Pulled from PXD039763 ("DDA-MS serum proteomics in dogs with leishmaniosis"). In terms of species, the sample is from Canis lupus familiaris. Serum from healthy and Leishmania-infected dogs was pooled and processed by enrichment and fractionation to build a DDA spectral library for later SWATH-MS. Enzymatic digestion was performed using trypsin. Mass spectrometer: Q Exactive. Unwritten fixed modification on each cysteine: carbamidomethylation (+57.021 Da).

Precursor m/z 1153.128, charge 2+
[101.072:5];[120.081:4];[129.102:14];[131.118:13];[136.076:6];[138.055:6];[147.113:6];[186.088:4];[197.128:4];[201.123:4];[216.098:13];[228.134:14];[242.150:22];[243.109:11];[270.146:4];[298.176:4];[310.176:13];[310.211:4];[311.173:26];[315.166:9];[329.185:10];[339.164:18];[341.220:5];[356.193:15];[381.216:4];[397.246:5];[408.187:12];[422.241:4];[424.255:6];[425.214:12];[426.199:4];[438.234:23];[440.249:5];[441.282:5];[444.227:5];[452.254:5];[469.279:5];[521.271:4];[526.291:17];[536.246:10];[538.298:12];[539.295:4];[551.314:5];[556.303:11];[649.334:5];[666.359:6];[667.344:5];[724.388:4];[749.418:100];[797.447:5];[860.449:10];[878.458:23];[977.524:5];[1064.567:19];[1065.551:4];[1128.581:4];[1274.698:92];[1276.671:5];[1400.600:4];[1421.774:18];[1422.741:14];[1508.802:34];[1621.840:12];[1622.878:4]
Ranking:
- LQGGLSQLSFPLSVEPTLGAYK, 99%
Modified residues: none | Monoisotopic mass: 2304.2365 Da | Measured neutral mass: 2304.241 Da
Marked peaks: 147.113 y1, 310.176 y2, 381.216 y3, 438.234 y4, 551.314 y5, 749.418 y7, 878.458 y8, 977.524 y9, 1064.567 y10, 1274.698 y12, 1421.774 y13, 1508.802 y14, 242.150 b2, 356.193 b4, 469.279 b5, 556.303 b6, 797.447 b8, 129.102 y1-H2O, 860.449 y8-H2O, 339.164 b4-NH3, 452.254 b5-NH3, 538.298 b6-H2O, 666.359 b7-H2O, 667.344 b7-NH3, 441.282 a5, 186.088 int(QG), 201.123 int(LS), 216.098 int(SQ), 228.134 int(GGL), 243.109 int(QGG), 298.176 int(PLS), 315.166 int(GGLS), 397.246 int(PLSV), 440.249 int(PTLGA), 101.072 Q immonium, 120.081 F immonium, 136.076 Y immonium